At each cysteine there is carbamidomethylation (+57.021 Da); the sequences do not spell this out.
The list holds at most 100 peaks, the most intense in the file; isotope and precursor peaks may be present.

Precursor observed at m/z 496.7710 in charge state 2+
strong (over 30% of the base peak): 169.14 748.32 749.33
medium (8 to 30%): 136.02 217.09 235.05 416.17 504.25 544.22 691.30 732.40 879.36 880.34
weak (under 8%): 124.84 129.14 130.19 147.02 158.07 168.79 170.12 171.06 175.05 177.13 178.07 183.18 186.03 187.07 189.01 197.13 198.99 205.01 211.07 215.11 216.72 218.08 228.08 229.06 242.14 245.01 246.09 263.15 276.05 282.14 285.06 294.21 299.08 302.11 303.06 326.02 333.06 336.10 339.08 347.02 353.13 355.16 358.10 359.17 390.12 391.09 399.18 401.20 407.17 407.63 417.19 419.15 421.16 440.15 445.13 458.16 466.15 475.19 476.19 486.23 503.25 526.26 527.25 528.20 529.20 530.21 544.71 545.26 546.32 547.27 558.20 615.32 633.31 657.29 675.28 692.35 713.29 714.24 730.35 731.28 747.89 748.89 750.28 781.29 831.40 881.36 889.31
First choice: LMGFQGLAR
Reliability: 99%
Mods: none; Theoretical neutral mass: 991.5273 Da; Error: +0.1 ppm; Explained intensity: 49%; Backbone bonds with an ion: 7 of 8; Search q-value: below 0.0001; Source protein: Large ribosomal subunit assembly factor BipA (bipA, Q10WE5); Location: 254-262; Species: Trichodesmium erythraeum; Observed mass: 991.527 Da; Order not fixed by the main ion series: G6-L7
Peaks accounted for: 175.05 [y1] | 217.09 [a2] | 229.06 [y2-NH3] | 245.01 [b2] | 246.09 [y2] | 302.11 [b3] | 399.18 [y4-NH3] | 416.17 [y4] | 417.19 [y4 isotope] | 527.25 [y5-NH3] | 528.20 [y5-NH3 isotope] | 544.22 [y5] | 691.30 [y6] | 692.35 [y6 isotope] | 731.28 [y7-NH3] | 748.32 [y7] | 879.36 [y8] | 880.34 [y8 isotope]

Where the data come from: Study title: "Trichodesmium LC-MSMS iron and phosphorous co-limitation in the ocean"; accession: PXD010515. Source species: Trichodesmium erythraeum IMS101. Sample conditions: strain: IMS101. Proteolysis: trypsin. The experiment used Orbitrap Fusion as its mass spectrometer. Fragment masses are of low resolution, good to about 0.5 m/z.